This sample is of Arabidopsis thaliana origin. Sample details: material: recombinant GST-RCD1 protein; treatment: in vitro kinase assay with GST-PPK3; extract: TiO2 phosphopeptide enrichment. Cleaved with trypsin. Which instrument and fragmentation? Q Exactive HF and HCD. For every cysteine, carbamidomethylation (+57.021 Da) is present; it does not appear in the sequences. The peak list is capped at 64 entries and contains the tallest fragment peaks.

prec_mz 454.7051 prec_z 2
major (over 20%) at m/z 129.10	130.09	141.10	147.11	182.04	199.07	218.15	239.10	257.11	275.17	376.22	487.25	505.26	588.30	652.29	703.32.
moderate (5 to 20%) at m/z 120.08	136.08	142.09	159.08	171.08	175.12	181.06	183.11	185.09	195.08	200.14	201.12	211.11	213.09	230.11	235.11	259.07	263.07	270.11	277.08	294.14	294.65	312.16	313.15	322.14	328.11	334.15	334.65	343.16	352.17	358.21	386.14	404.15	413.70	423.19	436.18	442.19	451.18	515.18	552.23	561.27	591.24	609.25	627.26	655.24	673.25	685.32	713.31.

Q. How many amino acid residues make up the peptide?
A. 8 residues long.

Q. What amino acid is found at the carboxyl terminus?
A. Lysine (K)

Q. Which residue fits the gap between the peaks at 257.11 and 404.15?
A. The interval measures 147.04 and matches methionine (M) with oxidation, residue mass 147.04.

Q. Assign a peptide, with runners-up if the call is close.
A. [Formyl]-LDM[Oxidation]ETGAK
Match confidence: 90%

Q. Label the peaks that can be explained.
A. y1 +K = 147.11 | y2 +A = 218.15 | y3 +G = 275.17 | y4 +T = 376.22 | y5 +E = 505.26 | y6 +M[Oxidation] = 652.29 | b1 +[Formyl]-L = 142.09 | b2 +D = 257.11 | b3 +M[Oxidation] = 404.15 | y1-H2O = 129.10 | y1-NH3 = 130.09 | y2-H2O = 200.14 | y2-NH3 = 201.12 | y4-H2O = 358.21 | y5-H2O = 487.25 | y6-CH4SO = 588.30 | y7-CH4SO = 703.32 | b2-H2O = 239.10 | b3-H2O = 386.14 | b4-H2O = 515.18 | b6-CH4SO = 627.26 | b6-H2O = 673.25 | int(TG) = 159.08 | int(TGA) = 230.11 | int(M[Oxidation]E-H2O) = 259.07 | int(DM[Oxidation]) = 263.07 | int(M[Oxidation]E) = 277.08

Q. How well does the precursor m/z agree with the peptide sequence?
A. theoretical_mz=454.7051; error=-0.1 ppm.